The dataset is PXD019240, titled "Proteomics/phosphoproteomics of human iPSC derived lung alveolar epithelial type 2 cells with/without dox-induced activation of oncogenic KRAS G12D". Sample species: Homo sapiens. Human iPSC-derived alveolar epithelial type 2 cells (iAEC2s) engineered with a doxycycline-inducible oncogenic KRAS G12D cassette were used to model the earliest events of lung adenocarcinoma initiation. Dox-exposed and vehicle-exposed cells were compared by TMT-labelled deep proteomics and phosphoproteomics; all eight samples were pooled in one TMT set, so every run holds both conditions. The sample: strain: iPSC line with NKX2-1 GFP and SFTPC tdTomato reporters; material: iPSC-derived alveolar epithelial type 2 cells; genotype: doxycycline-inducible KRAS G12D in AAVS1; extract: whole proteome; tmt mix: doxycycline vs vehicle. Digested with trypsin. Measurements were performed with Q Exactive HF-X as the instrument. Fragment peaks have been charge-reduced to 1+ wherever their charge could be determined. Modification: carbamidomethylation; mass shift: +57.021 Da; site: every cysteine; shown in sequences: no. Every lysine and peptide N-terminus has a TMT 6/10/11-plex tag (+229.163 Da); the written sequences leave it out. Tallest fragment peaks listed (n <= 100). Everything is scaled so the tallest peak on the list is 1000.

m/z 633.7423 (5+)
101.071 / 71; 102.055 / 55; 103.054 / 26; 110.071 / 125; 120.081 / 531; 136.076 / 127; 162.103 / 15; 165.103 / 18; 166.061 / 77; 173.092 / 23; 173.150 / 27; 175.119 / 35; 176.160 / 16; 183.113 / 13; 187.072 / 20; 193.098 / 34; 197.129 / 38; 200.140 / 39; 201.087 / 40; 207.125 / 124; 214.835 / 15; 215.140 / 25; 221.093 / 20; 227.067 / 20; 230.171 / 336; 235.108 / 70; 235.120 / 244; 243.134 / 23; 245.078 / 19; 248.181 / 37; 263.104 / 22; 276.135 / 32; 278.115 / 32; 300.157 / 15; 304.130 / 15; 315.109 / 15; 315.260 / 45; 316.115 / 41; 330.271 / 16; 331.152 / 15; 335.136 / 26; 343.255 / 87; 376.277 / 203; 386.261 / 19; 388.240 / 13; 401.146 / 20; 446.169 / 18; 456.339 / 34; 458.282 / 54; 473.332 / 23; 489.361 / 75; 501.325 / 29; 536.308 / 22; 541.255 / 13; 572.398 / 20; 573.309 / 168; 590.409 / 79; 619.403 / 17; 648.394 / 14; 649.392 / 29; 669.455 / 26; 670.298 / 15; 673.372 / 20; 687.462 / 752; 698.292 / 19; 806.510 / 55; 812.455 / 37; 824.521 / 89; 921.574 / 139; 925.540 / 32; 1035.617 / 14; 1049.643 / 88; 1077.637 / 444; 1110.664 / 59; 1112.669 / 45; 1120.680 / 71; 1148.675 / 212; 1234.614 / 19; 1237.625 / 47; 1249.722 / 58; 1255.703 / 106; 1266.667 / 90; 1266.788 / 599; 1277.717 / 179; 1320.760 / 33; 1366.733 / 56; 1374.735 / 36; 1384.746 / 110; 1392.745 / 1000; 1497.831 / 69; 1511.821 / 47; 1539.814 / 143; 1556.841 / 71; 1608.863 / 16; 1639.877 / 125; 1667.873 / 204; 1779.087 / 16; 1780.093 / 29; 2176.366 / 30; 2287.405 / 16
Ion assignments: 376.28 y1; 489.36 y2; 590.41 y3; 687.46 y4; 824.52 y5; 921.57 y6; 1035.62 y7; 1255.70 y9; 1384.75 y10; 1497.83 y11; 343.26 b1; 458.28 b2; 573.31 b3; 1077.64 b5; 1148.68 b6; 1277.72 b7; 1392.75 b8; 1539.81 b9; 1667.87 b10; 572.40 y3-H2O; 669.46 y4-H2O; 806.51 y5-H2O; 1366.73 y10-H2O; 1608.86 y12-NH3; 1374.74 b8-H2O; 315.26 a1; 1049.64 a5; 1120.68 a6; 1249.72 a7; 1511.82 a9; 1639.88 a10; 173.09 internal-AE-CO; 187.07 internal-EG; 193.10 internal-GY-CO; 197.13 internal-TI-H2O; 201.09 internal-AE; 207.13 internal-PH-CO; 215.14 internal-TI; 221.09 internal-GY; 227.07 internal-ED-H2O; 235.11 internal-DF-CO; 235.12 internal-PH; 243.13 internal-IE; 245.08 internal-ED; 263.10 internal-DF; 276.14 internal-FQ; 278.12 internal-YN; 300.16 internal-IEG; 316.12 internal-AED; 335.14 internal-GYN; 673.37 internal-KAED; 101.07 imm Q; 102.06 imm E; 110.07 imm H; 120.08 imm F; 136.08 imm Y; 230.17 cleaved tag
Shortlist:
1. IDDFKAEDFQIEGYNPHPTIK (0.99)
Precursor error: -1.5 ppm | Share of listed intensity explained: 79% | Bonds covered: 18 of 20 | Residues whose order the peaks leave open: F4-K5, G13-Y14